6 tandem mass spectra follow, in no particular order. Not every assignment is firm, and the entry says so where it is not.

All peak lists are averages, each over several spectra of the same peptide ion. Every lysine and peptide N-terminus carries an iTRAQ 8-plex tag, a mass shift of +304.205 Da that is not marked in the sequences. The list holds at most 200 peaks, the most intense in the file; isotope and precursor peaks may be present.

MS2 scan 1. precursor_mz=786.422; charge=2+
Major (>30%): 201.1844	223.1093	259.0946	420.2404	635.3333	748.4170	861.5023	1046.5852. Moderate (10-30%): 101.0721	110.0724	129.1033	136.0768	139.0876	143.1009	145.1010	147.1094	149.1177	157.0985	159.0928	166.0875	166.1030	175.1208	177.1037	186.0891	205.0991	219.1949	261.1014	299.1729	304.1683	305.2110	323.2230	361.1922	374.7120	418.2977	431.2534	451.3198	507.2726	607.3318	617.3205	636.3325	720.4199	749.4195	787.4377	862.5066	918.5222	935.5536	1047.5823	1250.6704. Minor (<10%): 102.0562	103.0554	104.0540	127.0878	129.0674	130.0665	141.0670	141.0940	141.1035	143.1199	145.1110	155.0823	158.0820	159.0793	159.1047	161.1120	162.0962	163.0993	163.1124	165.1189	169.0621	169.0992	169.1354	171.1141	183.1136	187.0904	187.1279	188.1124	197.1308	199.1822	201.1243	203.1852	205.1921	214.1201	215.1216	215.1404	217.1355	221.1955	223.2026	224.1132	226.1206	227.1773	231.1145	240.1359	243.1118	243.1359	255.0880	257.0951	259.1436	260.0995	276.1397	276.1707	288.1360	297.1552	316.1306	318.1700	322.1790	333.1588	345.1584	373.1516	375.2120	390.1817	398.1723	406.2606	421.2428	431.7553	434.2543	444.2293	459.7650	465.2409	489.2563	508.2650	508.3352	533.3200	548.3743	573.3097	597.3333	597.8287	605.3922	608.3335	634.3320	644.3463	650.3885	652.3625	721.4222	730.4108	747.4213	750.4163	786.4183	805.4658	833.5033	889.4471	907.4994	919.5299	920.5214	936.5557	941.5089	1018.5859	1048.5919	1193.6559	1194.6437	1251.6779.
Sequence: DSQLIGQFGVGF (high)
Molecular formula: C65[13C]7H110N17[15N]O21
Assigned peaks: 101.0721 imm Q | 166.0875 y1 | 205.0991 y2-H2O | 214.1201 GVG internal | 215.1216 GVG internal isotope | 223.1093 y2 | 224.1132 y2 isotope | 299.1729 IGQ internal | 304.1683 y3-H2O | 305.2110 tag ion | 322.1790 y3 | 333.1588 GQF internal | 361.1922 y4-H2O | 390.1817 GQFG internal | 420.2404 b1 | 421.2428 b1 isotope | 489.2563 b2-H2O | 507.2726 b2 | 607.3318 a3 | 608.3335 a3 isotope | 617.3205 b3-H2O | 635.3333 b3 | 636.3325 b3 isotope | 720.4199 a4 | 721.4222 a4 isotope | 730.4108 b4-H2O | 748.4170 b4 | 749.4195 b4 isotope | 750.4163 b4 2nd isotope | 786.4183 prec^2 | 833.5033 a5 | 861.5023 b5 | 862.5066 b5 isotope | 918.5222 b6 | 919.5299 b6 isotope | 920.5214 b6 2nd isotope | 1018.5859 a7 | 1046.5852 b7 | 1047.5823 b7 isotope | 1048.5919 b7 2nd isotope | 1193.6559 b8 | 1194.6437 b8 isotope | 1250.6704 b9 | 1251.6779 b9 isotope

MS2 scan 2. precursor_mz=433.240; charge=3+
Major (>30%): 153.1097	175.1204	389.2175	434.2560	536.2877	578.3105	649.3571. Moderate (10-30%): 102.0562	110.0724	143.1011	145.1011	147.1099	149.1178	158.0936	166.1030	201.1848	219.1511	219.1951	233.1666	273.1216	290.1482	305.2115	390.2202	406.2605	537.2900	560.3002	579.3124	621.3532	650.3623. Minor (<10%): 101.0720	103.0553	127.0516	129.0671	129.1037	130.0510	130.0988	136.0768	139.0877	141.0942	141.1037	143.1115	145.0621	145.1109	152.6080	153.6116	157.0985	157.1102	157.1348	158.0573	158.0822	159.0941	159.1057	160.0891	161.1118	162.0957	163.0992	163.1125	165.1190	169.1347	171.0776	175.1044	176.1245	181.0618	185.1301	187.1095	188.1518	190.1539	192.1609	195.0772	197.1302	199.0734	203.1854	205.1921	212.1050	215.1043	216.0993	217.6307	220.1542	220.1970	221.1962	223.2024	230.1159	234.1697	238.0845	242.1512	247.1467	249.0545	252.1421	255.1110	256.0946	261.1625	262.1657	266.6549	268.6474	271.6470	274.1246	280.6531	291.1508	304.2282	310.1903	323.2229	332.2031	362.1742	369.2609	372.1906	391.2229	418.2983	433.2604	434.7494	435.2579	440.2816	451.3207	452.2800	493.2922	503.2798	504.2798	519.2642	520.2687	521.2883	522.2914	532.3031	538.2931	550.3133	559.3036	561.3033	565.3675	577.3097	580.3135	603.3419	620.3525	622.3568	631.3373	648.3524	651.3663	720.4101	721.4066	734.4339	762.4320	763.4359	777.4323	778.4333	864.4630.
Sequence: ESGALFVDR (high)
Molecular formula: C50[13C]7H92N15[15N]O18
Assigned peaks: 101.0720 GA-CO internal | 102.0562 imm E | 127.0516 SG-H2O internal | 129.0671 GA internal | 145.0621 SG internal | 157.1102 y1-H2O | 157.1348 AL-CO internal | 158.0936 y1-NH3 | 159.0941 y1-NH3 isotope | 175.1204 y1 | 176.1245 y1 isotope | 185.1301 AL internal | 187.1095 VD-CO internal | 215.1043 VD internal | 216.0993 SGA internal | 219.1511 FV-CO internal | 220.1542 FV-CO internal isotope | 233.1666 LF-CO internal | 234.1697 LF-CO internal isotope | 242.1512 GAL internal | 247.1467 FV internal | 261.1625 LF internal | 262.1657 LF internal isotope | 268.6474 y4^2 | 273.1216 y2-NH3 | 274.1246 y2-NH3 isotope | 290.1482 y2 | 291.1508 y2 isotope | 305.2115 tag ion | 332.2031 ALF internal | 362.1742 FVD internal | 372.1906 y3-NH3 | 389.2175 y3 | 390.2202 y3 isotope | 391.2229 y3 2nd isotope | 406.2605 a1 | 493.2922 a2 | 503.2798 b2-H2O | 504.2798 b2-H2O isotope | 519.2642 y4-NH3 | 520.2687 y4-NH3 isotope | 521.2883 b2 | 522.2914 b2 isotope | 536.2877 y4 | 537.2900 y4 isotope | 538.2931 y4 2nd isotope | 550.3133 a3 | 560.3002 b3-H2O | 561.3033 b3-H2O isotope | 578.3105 b3 | 579.3124 b3 isotope | 580.3135 b3 2nd isotope | 621.3532 a4 | 622.3568 a4 isotope | 631.3373 b4-H2O | 649.3571 b4 | 650.3623 b4 isotope | 651.3663 b4 2nd isotope | 720.4101 y6 | 721.4066 y6 isotope | 734.4339 a5 | 762.4320 b5 | 763.4359 b5 isotope | 777.4323 y7 | 778.4333 y7 isotope | 864.4630 y8

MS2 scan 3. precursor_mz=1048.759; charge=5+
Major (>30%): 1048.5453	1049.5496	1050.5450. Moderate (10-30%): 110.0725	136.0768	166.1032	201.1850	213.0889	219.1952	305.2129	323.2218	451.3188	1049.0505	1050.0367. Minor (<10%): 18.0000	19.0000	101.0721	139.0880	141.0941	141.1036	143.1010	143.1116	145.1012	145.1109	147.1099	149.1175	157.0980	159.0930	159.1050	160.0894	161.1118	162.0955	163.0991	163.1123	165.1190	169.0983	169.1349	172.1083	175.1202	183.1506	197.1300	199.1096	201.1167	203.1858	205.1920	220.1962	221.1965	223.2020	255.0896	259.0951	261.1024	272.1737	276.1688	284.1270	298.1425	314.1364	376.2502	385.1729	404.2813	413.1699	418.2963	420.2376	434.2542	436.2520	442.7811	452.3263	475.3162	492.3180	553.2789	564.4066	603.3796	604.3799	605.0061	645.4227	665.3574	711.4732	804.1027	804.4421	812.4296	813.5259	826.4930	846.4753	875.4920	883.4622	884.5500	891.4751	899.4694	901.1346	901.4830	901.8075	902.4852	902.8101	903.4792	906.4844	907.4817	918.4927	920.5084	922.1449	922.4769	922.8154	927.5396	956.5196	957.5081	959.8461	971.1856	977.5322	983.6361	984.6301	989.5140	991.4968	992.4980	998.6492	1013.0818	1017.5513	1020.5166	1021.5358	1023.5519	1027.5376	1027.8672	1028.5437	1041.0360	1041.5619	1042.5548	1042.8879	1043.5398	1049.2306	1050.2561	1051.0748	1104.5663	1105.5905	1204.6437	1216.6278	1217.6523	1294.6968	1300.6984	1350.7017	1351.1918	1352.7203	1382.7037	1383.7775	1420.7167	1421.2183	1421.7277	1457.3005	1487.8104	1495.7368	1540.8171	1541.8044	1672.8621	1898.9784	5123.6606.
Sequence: IGQPLAVSTETFVTPDAEPAPLPAEEIEAEHDASPLVDDKK (low)
Assigned peaks: 101.0721 imm Q | 110.0725 imm H | 305.2129 tag ion | 418.2963 b1 | 451.3188 y1 | 452.3263 y1 isotope | 475.3162 b2 | 603.3796 b3 | 604.3799 b3 isotope | 813.5259 b5 | 884.5500 b6 | 901.1346 y19^3 | 971.1856 y21^3 | 983.6361 b7 | 984.6301 b7 isotope | 998.6492 y3 | 1383.7775 b11-H2O

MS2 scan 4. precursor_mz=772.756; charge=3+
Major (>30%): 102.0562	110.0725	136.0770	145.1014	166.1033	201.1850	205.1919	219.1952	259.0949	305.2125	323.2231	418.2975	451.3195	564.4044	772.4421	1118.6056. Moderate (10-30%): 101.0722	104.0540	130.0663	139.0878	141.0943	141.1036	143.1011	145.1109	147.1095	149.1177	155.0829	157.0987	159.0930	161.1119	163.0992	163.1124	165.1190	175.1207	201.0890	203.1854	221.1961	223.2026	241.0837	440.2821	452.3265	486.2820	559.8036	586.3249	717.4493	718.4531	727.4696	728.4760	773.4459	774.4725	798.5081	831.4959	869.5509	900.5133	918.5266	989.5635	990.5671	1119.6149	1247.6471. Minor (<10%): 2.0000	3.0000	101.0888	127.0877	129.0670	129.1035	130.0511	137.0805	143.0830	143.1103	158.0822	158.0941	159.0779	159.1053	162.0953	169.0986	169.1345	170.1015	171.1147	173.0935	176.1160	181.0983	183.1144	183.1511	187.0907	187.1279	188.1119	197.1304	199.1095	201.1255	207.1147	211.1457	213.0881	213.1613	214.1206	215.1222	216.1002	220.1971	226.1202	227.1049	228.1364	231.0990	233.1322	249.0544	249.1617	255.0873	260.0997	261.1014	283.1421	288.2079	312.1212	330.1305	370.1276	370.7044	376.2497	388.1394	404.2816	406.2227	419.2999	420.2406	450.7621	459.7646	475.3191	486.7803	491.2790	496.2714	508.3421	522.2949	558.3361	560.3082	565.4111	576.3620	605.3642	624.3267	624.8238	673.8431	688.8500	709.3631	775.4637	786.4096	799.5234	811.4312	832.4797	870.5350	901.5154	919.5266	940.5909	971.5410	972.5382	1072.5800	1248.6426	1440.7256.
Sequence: IGEIGGSAEEEAAAYIK (high)
Molecular formula: C88[13C]14H166N24[15N]2O34
Assigned peaks: 102.0562 imm E | 136.0770 imm Y | 137.0805 imm Y isotope | 214.1206 AAA internal | 216.1002 GSA internal | 228.1364 IGG internal | 305.2125 tag ion | 312.1212 AEE-H2O internal | 330.1305 AEE internal | 370.1276 EEE-H2O internal | 388.1394 EEE internal | 418.2975 b1 | 419.2999 b1 isotope | 451.3195 y1 | 452.3265 y1 isotope | 475.3191 b2 | 564.4044 y2 | 565.4111 y2 isotope | 576.3620 a3 | 717.4493 b4 | 718.4531 b4 isotope | 727.4696 y3 | 728.4760 y3 isotope | 774.4725 b5 | 775.4637 b5 isotope | 798.5081 y4 | 799.5234 y4 isotope | 831.4959 b6 | 869.5509 y5 | 900.5133 b7-H2O | 901.5154 b7-H2O isotope | 918.5266 b7 | 919.5266 b7 isotope | 940.5909 y6 | 971.5410 b8-H2O | 972.5382 b8-H2O isotope | 989.5635 b8 | 990.5671 b8 isotope | 1118.6056 b9 | 1119.6149 b9 isotope | 1247.6471 b10 | 1248.6426 b10 isotope

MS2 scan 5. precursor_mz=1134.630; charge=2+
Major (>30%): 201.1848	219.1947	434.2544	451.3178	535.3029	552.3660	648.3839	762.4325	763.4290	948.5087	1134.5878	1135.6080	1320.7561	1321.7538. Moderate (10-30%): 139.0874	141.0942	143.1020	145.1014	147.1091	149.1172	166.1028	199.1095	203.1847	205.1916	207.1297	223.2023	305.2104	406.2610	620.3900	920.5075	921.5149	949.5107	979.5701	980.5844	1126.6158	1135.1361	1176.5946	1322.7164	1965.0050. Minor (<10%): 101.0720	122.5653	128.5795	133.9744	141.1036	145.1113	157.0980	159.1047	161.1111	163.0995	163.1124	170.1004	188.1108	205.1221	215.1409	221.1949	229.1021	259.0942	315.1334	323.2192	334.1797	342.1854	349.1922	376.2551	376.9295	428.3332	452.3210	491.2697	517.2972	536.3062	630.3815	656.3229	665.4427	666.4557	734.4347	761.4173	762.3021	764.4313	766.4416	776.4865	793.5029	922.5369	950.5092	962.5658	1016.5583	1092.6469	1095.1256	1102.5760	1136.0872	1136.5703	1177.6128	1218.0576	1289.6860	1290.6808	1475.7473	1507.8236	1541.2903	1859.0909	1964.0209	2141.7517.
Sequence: ETLNWPMIGEQLTK (high)
Molecular formula: C88[13C]14H166N24[15N]2O29S
Assigned peaks: 101.0720 imm Q | 215.1409 TL internal | 229.1021 PM internal | 305.2104 tag ion | 315.1334 GEQ internal | 342.1854 PMI internal | 406.2610 a1 | 434.2544 b1 | 451.3178 y1 | 452.3210 y1 isotope | 517.2972 b2-H2O | 535.3029 b2 | 536.3062 b2 isotope | 552.3660 y2 | 620.3900 a3 | 630.3815 b3-H2O | 648.3839 b3 | 665.4427 y3 | 734.4347 a4 | 762.4325 b4 | 763.4290 b4 isotope | 764.4313 b4 2nd isotope | 776.4865 y4-NH3 | 793.5029 y4 | 920.5075 a5 | 921.5149 a5 isotope | 922.5369 y5 | 948.5087 b5 | 949.5107 b5 isotope | 950.5092 b5 2nd isotope | 979.5701 y6 | 980.5844 y6 isotope | 1092.6469 y7 | 1176.5946 b7 | 1177.6128 b7 isotope | 1289.6860 b8 | 1290.6808 b8 isotope | 1320.7561 y9 | 1321.7538 y9 isotope | 1475.7473 b10

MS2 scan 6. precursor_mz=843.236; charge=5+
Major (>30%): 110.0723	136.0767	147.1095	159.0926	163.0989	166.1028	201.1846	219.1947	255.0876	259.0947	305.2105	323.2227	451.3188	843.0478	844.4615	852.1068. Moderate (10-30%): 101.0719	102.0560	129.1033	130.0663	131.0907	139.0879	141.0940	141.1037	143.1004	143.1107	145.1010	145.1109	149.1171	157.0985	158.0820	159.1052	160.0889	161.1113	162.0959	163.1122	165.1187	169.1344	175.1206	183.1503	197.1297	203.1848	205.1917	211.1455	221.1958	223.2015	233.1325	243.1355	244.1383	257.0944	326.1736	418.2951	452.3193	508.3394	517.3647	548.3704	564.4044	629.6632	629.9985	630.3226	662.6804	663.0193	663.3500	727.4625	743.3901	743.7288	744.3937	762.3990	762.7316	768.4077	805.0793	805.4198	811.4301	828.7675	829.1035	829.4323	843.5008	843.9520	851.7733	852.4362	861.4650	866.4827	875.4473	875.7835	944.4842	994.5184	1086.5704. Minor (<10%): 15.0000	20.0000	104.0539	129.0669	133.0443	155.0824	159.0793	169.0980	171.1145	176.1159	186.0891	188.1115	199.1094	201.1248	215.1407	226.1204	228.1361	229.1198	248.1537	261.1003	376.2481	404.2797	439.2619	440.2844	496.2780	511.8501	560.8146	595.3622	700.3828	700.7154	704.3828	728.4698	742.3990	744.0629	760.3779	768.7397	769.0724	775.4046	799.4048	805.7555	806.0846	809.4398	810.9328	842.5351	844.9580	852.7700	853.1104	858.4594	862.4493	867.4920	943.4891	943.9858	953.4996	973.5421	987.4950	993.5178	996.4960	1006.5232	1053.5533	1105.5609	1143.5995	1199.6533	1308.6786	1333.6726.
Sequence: DKHMTADAAAHEVIEGQASALEELDDEYLK (fairly high)
Molecular formula: C161[13C]21H291N46[15N]3O62S
Assigned peaks: 101.0719 imm Q | 102.0560 imm E | 104.0539 imm M | 110.0723 imm H | 136.0767 imm Y | 305.2105 tag ion | 451.3188 y1 | 452.3193 y1 isotope | 560.8146 b4^2 | 564.4044 y2 | 629.6632 b12^3 | 629.9985 b12^3 isotope | 630.3226 b12^3 2nd isotope | 662.6804 b13^3 | 663.0193 b13^3 isotope | 663.3500 b13^3 2nd isotope | 700.3828 b14^3 | 700.7154 b14^3 isotope | 704.3828 b7^2 | 727.4625 y3 | 728.4698 y3 isotope | 743.3901 b15^3 | 743.7288 b15^3 isotope | 744.0629 b15^3 2nd isotope | 744.3937 b15^3 3rd isotope | 762.3990 b16^3 | 762.7316 b16^3 isotope | 775.4046 b9^2 | 805.0793 b17^3 | 805.4198 b17^3 isotope | 805.7555 b17^3 2nd isotope | 806.0846 b17^3 3rd isotope | 810.9328 b10^2 | 828.7675 b18^3 | 829.1035 b18^3 isotope | 829.4323 b18^3 2nd isotope | 953.4996 y5-H2O | 993.5178 b13^2 | 1086.5704 y6 | 1105.5609 b15-H2O^2 | 1199.6533 y7

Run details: The biological source of the sample is Escherichia coli. Tandem mass spectra were obtained by HCD.